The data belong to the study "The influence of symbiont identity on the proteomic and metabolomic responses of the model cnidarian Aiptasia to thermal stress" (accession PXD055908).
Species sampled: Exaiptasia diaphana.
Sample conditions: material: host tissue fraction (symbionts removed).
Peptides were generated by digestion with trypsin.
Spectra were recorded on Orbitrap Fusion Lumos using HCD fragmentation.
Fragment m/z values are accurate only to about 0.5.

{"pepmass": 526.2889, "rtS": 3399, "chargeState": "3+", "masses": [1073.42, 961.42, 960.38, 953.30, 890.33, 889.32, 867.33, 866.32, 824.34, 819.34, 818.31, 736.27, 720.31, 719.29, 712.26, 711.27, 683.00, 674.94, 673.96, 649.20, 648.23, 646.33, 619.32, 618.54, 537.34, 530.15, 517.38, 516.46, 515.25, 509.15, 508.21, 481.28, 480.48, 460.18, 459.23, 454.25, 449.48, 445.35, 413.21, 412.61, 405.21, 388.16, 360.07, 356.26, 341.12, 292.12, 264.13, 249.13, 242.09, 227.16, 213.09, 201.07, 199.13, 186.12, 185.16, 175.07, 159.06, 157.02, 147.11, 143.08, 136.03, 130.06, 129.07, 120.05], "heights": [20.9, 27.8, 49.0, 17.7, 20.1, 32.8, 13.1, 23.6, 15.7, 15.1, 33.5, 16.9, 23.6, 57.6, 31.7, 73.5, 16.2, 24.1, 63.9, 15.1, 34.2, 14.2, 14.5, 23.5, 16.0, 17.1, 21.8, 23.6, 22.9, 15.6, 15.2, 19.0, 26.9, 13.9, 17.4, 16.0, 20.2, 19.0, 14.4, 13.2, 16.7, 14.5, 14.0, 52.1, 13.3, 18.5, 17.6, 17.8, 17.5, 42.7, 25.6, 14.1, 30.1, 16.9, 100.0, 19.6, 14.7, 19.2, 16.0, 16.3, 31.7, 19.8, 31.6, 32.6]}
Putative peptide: VIQYLAAVAGHSYGK (confidence 0.99)
Modifications: none; Formula: C73H113N19O20; Calculated mass: 1575.8409 Da; Precursor mass error: +2.5 ppm; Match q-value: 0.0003; Protein match: Uncharacterized protein (A0A913XA20); Location: 184-198; Protein's organism: Exaiptasia diaphana; Precursor neutral mass: 1575.845 Da; Order taken from the database: V1-I2, G10-H11, S12-G14
Assigned peaks: y1 (147.11) | y4 (454.25) | y6 (648.23) | y7 (719.29) | y7++ (360.07) | y8 (818.31) | y9 (889.32) | y9++ (445.35) | y10 (960.38) | y11 (1073.42) | y11++ (537.34) | y13++ (683.00) | b2 (213.09) | b3 (341.12) | y1-H2O (129.07) | a2 (185.16) | immonium Y (136.03) | y6 M+1 (649.20) | y7 M+1 (720.31) | y8 M+1 (819.34) | y9 M+1 (890.33) | y10 M+1 (961.42)